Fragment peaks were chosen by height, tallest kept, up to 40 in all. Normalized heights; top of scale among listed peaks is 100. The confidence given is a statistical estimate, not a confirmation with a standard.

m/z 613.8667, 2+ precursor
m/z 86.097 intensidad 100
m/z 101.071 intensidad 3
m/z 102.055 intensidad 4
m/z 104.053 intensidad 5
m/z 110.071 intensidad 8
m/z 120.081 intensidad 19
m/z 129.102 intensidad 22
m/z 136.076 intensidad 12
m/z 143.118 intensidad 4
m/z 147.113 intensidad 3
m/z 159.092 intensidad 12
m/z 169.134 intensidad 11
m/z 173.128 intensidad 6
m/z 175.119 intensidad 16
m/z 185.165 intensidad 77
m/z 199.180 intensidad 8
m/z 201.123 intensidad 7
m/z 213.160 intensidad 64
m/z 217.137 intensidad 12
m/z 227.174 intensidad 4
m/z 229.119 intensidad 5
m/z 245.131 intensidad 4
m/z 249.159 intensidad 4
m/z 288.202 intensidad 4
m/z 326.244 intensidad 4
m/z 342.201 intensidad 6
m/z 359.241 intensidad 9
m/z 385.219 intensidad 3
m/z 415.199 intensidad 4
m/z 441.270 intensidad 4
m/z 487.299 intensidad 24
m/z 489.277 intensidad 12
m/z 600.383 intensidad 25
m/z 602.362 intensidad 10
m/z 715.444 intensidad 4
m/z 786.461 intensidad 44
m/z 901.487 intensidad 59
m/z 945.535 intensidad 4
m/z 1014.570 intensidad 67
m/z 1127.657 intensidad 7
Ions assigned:
mz,ion
175.119,y1
288.202,y2
359.241,y3
487.299,y4
600.383,y5
786.461,y6
901.487,y7
1014.570,y8
1127.657,y9
213.160,b2
326.244,b3
441.270,b4
385.219,y6-NH3++
185.165,a2
199.180,int(LL-CO)
201.123,int(LD-CO)
227.174,int(LL)
229.119,int(LD)
342.201,int(LLD)
415.199,int(LDW)
86.097,imm L/I
101.071,imm Q
159.092,imm W
Call: VLLDWLQALR - almost certain
Modified residues: none; Formula: C58H95N15O14; Precursor mass error: +0.5 ppm; Source protein: Uncharacterized protein (NEMVEDRAFT_v1g136707, A7SXG6); Protein positions: 106-115; Precursor neutral mass: 1225.719 Da; Residues whose order the peaks leave open: none

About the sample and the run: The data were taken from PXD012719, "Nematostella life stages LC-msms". The origin of the sample is Nematostella vectensis. The proteins had been digested by trypsin. Note that the instrument was Q Exactive. Processing: isotope clusters collapsed and converted to charge 1; other peaks left as measured.